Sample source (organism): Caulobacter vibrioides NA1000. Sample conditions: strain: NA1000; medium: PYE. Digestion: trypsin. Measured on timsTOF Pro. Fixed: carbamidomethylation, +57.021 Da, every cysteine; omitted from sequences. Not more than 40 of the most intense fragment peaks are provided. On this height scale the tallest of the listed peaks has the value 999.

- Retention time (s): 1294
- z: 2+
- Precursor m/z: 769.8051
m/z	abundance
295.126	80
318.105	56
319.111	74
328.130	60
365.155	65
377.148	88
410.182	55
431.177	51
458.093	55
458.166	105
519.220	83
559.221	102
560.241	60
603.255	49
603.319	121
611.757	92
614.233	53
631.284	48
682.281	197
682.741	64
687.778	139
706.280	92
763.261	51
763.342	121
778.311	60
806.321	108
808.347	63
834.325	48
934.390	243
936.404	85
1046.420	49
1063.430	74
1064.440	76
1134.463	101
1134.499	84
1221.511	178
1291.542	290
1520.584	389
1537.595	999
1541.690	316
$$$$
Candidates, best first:
#1 MDASAEQTDAHSFE - 99%
Modifications: none
Chemical formula: C62H91N17O27S
Backbone bonds with an ion: 8 of 13
Source protein: Catalase-peroxidase (katG, O31066)
Protein's organism: Caulobacter vibrioides
Observed mass: 1537.596 Da
Termini: one end was not made by the enzyme
Order not shown by the fragments: M1-A3, D9-A10, H11-S12, F13-E14
Assignments: 295.126 [y2], 458.166 [b5-H2O], 519.220 [y4], 559.221 [y10-NH3++], 614.233 [b12-NH3++], 687.778 [b13-NH3++], 806.321 [y7], 834.325 [b8], 934.390 [y8], 1046.420 [y9-NH3], 1063.430 [y9], 1064.440 [y9 13C], 1134.463 [y10], 1221.511 [y11]